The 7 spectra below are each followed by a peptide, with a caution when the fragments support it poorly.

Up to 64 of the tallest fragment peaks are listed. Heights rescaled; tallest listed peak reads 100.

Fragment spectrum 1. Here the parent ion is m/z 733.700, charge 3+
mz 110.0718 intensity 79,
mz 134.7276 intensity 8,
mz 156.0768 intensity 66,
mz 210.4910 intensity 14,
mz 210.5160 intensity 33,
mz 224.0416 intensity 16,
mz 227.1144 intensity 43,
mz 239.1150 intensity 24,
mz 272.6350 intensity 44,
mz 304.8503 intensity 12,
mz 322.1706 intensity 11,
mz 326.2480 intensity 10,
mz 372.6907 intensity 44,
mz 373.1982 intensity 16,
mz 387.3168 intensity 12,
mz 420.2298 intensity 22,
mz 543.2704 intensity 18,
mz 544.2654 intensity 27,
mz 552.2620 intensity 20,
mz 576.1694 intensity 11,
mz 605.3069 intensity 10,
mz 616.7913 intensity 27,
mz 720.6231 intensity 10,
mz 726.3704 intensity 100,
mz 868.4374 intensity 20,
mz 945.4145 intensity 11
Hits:
1) HTAPHVTLMDEVDVTNLVAH: 0.90
Modified residues: none | Observed mass: 2198.078 Da | Cleavage: one end was not made by the enzyme
Annotated peaks:
mz,ion
726.3704,b7-H2O
110.0718,immonium H
156.0768,y1
272.6350,b5^2
372.6907,b7^2
227.1144,y2
544.2654,b5
616.7913,b11^2
239.1150,b2
420.2298,b8-H2O^2
868.4374,y8
552.2620,b10^2
543.2704,b10-H2O^2
322.1706,b6^2

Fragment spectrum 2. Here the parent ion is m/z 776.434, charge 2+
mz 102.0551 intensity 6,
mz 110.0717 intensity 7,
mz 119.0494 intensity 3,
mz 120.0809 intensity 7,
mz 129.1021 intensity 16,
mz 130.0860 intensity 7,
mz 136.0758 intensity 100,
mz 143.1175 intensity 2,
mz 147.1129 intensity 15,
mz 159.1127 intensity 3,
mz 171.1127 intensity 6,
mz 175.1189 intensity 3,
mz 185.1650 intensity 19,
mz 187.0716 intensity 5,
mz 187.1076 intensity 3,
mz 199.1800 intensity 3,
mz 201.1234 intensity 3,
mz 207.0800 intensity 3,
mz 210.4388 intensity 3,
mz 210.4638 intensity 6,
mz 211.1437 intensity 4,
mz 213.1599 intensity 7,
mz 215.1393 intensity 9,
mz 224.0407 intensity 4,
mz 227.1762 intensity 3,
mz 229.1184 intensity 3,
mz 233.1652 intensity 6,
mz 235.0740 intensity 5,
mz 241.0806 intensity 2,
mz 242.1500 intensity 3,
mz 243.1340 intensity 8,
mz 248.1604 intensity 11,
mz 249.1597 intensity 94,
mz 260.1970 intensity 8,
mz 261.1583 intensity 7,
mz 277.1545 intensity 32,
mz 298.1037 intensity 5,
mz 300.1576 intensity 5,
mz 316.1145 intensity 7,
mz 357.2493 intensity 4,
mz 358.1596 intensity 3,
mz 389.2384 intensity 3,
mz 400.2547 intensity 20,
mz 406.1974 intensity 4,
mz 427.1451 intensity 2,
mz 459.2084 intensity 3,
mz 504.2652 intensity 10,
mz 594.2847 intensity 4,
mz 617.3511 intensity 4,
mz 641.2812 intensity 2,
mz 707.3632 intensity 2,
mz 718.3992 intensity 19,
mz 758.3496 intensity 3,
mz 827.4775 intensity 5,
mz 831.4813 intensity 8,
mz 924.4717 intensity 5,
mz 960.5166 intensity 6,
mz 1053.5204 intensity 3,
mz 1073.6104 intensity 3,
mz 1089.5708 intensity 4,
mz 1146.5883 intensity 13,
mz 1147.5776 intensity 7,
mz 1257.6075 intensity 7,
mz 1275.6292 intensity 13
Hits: unknown
Observed mass: 1550.853 Da

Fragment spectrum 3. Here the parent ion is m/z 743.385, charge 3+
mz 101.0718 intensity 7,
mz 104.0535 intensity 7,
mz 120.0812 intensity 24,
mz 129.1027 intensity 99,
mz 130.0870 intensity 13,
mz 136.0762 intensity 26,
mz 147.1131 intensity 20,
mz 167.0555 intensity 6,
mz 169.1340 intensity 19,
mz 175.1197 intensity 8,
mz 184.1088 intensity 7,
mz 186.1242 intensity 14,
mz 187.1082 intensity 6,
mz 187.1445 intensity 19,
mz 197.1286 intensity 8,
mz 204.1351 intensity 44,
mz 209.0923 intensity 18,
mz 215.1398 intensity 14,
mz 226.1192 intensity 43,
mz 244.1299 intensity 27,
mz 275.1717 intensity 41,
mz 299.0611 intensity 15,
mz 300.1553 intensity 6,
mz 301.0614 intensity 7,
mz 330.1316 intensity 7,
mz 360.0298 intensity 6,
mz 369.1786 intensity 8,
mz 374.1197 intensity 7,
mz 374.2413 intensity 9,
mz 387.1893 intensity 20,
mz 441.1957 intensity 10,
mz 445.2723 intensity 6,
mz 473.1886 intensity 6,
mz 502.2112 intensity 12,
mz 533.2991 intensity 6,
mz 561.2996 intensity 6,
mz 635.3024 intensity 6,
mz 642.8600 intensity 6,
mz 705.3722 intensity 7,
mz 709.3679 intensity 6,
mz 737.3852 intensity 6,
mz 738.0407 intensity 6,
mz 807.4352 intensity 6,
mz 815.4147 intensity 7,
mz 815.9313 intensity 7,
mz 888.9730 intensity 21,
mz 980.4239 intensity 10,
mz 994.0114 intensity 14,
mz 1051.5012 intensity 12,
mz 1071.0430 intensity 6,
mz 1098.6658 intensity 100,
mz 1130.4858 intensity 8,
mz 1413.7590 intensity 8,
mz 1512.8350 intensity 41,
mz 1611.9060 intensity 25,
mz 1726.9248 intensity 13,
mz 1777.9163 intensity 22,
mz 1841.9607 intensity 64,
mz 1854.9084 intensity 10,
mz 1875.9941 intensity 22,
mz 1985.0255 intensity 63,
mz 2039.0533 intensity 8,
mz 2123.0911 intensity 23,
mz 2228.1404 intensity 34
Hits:
1) DKE(me)DDVVEADIRGVVEAVAGK: 0.90
Modified residues: methylation on E3 | Observed mass: 2227.133 Da
Annotated peaks:
mz,ion
1098.6658,y11
129.1027,y1-H2O
1841.9607,y18
1985.0255,y19
204.1351,y2
226.1192,b2-H2O
1512.8350,y15
275.1717,y3
2228.1404,precursor
244.1299,b2
1611.9060,y16
147.1131,y1
387.1893,b3
186.1242,y2-H2O
1726.9248,y17
130.0870,y1-NH3
502.2112,b4
1854.9084,b17
374.2413,y4
1413.7590,y14
369.1786,b3-H2O
1130.4858,b10
374.1197,internal E(me)DD
330.1316,internal DDV
737.3852,precursor-H2O^3
187.1082,y2-NH3
445.2723,y5
300.1553,internal VEA
642.8600,y13^2
473.1886,internal E(me)DDV

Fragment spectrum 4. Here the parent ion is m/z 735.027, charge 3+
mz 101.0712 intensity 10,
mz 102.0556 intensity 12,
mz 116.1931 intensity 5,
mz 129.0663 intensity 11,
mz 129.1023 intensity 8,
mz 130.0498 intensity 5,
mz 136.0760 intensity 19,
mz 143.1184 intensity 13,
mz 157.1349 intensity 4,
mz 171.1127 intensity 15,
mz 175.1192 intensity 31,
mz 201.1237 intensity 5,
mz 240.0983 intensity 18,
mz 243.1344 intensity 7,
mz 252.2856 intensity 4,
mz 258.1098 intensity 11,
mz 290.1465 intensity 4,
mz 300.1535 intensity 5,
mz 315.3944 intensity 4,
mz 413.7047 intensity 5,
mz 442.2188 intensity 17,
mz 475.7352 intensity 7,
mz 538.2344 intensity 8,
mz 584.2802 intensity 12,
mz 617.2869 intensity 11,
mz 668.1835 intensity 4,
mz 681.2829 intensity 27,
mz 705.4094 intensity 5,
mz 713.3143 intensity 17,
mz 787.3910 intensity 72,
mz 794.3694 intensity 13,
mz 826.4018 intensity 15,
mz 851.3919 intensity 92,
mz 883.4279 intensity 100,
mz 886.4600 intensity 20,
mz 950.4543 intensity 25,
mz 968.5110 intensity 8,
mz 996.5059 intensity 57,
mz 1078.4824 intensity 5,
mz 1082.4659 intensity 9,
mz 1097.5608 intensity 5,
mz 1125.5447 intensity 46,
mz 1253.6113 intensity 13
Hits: no peptide assigned
Observed mass: 2202.059 Da

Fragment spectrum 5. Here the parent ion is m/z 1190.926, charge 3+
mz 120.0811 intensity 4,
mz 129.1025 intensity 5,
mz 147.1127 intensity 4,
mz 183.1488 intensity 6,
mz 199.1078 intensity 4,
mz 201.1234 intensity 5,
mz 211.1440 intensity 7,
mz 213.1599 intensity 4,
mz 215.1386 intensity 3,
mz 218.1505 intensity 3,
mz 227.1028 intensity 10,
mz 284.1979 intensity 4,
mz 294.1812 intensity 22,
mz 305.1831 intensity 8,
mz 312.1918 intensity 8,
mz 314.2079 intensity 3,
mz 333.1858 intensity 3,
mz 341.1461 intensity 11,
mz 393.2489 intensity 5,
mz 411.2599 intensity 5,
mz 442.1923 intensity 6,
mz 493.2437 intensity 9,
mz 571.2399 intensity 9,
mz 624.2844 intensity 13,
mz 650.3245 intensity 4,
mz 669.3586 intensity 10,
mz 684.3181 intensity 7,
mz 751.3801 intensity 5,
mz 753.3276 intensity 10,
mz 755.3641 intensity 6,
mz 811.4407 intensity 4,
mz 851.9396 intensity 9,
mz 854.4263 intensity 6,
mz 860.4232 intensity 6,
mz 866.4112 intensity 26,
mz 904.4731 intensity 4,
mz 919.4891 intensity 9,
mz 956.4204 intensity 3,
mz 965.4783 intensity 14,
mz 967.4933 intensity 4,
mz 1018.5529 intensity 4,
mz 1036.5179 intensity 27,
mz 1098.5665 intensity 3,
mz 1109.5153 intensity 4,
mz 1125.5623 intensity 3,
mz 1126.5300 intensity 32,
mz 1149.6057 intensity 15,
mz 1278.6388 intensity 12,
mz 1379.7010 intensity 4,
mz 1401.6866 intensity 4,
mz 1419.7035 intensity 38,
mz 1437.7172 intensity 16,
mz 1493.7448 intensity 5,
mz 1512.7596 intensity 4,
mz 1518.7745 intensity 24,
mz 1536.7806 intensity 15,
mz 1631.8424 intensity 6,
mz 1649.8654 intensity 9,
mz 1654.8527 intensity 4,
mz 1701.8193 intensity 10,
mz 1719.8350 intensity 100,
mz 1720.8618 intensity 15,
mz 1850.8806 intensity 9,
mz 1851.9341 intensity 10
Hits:
1) TGGNFN(deam)NHIGLPLTVLAMPENTEIAVLEMGMSAK: 0.35
2) TGGNFNN(deam)HIGLPLTVLAMPENTEIAVLEMGMSAK: 0.35
3) TGGN(deam)FNNHIGLPLTVLAMPENTEIAVLEMGMSAK: 0.25
The fragments leave the site open.
Observed mass: 3569.756 Da
Annotated peaks (first sequence):
mz,ion
1719.8350,y16
1419.7035,b14-H2O
1126.5300,b11
1036.5179,y10
866.4112,y8
1518.7745,b15-H2O
294.1812,internal PLT-H2O
1437.7172,b14
1149.6057,y11
1536.7806,b15
965.4783,y9
624.2844,y6
1278.6388,y12
341.1461,internal PEN
1851.9341,b18
1701.8193,y16-H2O
227.1028,internal PE
753.3276,y7
493.2437,y5
571.2399,internal PENTE
1649.8654,b16
851.9396,b17-H2O^2
1850.8806,y17
312.1918,internal PLT
305.1831,y3
211.1440,internal LP
684.3181,internal PENTEI
183.1488,internal LP-CO
860.4232,y16^2
1631.8424,b16-H2O
442.1923,internal PENT
1493.7448,y14
129.1025,y1-H2O
411.2599,internal PLTV
201.1234,y2-NH3
147.1127,y1
199.1078,internal PE-CO
213.1599,internal VL
120.0811,immonium F
1379.7010,y13
1109.5153,b11-NH3
284.1979,internal IGL
956.4204,b9
314.2079,internal LTV
218.1505,y2
215.1386,internal LT

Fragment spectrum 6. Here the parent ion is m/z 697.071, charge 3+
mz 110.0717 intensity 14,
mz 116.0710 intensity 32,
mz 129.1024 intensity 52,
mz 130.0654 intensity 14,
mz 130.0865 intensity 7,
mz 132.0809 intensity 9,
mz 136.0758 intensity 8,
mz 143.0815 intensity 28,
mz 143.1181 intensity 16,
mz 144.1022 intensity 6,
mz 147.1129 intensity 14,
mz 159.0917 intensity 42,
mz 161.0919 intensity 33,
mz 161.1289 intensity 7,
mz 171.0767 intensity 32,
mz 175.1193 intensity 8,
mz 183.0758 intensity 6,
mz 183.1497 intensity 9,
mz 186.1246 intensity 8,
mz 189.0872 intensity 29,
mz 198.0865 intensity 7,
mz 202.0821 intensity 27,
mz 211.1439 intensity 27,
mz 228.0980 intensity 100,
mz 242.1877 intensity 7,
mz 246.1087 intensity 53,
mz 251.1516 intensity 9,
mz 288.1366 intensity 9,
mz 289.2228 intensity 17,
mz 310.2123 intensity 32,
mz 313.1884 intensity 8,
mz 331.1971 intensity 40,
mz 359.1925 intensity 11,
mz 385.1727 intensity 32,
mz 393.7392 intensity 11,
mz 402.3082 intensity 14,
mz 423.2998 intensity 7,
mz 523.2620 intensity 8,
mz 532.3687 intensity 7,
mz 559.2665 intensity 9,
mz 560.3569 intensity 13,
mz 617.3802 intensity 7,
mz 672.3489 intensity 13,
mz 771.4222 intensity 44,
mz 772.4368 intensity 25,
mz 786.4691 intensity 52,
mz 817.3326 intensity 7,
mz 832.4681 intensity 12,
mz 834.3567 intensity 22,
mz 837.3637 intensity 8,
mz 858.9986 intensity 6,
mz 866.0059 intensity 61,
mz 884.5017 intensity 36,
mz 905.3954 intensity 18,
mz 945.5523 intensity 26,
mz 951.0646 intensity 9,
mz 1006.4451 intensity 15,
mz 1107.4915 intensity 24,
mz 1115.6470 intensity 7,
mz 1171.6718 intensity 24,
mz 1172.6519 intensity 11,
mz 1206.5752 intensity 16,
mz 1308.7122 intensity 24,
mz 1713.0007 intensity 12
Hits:
1) STGLPLVLHGGTGIPTADIK(me)K: 0.40
Observed mass: 2088.191 Da
Annotated peaks:
mz,ion
228.0980,b3-H2O
866.0059,y17^2
246.1087,b3
786.4691,y7
129.1024,y1-H2O
331.1971,a4
161.0919,a2
171.0767,b2-H2O
385.1727,internal PTAD
310.2123,internal PLV
189.0872,b2
211.1439,internal LP
1171.6718,y12
289.2228,y2
110.0717,immonium H
402.3082,y3
147.1129,y1
560.3569,internal PLVLH
1713.0007,y17-H2O
359.1925,b4
1172.6519,b13-H2O
393.7392,y7^2
951.0646,y19^2
183.1497,internal LP-CO
251.1516,internal LH
423.2998,internal LPLV
130.0865,y1-NH3
617.3802,internal PLVLHG

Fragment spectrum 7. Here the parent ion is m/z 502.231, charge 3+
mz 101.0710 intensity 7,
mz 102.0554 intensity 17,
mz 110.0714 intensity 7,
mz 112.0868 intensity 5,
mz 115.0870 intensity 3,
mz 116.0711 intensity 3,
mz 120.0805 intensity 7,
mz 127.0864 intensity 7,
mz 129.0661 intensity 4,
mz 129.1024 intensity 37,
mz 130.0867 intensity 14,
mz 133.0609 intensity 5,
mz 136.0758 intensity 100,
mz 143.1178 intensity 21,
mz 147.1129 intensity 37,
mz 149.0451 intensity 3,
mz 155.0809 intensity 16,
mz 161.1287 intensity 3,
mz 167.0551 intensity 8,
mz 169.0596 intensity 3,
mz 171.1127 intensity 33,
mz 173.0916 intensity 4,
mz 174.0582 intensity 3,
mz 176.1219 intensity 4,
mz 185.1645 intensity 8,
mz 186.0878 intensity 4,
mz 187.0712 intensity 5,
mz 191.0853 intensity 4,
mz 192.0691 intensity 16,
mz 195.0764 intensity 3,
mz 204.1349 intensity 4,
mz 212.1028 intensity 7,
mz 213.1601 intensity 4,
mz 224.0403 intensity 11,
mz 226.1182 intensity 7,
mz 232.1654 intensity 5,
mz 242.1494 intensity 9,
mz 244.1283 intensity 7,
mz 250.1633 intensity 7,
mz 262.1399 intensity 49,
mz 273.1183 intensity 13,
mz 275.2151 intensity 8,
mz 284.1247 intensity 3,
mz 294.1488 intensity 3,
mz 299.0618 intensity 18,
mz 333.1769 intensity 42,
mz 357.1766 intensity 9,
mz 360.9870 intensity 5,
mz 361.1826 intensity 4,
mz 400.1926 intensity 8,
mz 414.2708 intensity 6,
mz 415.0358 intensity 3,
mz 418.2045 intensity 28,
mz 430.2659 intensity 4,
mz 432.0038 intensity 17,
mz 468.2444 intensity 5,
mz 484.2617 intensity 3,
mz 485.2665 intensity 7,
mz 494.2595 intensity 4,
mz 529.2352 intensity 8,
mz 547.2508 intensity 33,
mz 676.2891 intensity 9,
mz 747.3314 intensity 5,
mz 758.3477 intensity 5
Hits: no confident match
Observed mass: 1503.671 Da

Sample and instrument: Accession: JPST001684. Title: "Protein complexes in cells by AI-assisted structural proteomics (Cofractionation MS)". The sample is from Bacillus subtilis subsp. subtilis str. 168. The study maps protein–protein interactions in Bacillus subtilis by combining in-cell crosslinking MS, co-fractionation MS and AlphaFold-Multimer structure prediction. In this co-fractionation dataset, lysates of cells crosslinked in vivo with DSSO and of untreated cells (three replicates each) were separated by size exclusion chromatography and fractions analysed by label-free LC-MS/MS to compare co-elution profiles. The protein sample was treated with trypsin for digestion. Acquired on Q Exactive.